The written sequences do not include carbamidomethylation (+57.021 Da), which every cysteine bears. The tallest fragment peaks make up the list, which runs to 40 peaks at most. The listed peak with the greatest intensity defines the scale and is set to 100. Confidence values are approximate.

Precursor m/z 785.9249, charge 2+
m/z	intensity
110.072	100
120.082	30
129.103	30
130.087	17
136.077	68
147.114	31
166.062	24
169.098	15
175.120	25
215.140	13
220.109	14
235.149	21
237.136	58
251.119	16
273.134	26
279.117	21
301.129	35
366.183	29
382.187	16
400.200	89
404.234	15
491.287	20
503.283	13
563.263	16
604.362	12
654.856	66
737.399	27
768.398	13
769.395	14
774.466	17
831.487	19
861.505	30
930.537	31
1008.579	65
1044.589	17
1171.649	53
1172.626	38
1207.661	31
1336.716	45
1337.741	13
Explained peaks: imm. H = 110.072 | b3+ = 400.200 | imm. Y = 136.077 | y12++ = 654.856 | y10+ = 1008.579 | int(VH) = 237.136 | y11+ = 1171.649 | int(HY) = 301.129 | y1+ = 147.114 | imm. F = 120.082 | y9+ = 861.505 | y1-H2O+ = 129.103 | a2+ = 235.149 | y5+ = 491.287 | y1-NH3+ = 130.087 | y8+ = 774.466 | b3-H2O+ = 382.187 | b4+ = 563.263 | y6+ = 604.362
Match: YVHYFSGLLSGSIK (confidence 99%)
Formula: C75H111N17O20
Precursor mass error: +10.3 ppm
Explained intensity: 63%
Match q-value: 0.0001
From protein: Tensin-1 (TNS1, Q9HBL0)
Protein positions: 290-303
Organism: Homo sapiens
Residues whose order the peaks leave open: Y1-V2, G7-L8, S10-I13

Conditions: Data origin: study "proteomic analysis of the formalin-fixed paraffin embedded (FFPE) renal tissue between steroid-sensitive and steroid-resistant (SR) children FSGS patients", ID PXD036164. This one is from Homo sapiens. The sample: material: kidney biopsy, formalin-fixed paraffin-embedded; clinical group: focal segmental glomerulosclerosis (children). The digesting enzyme was trypsin. Instrument: Q Exactive HF, HCD.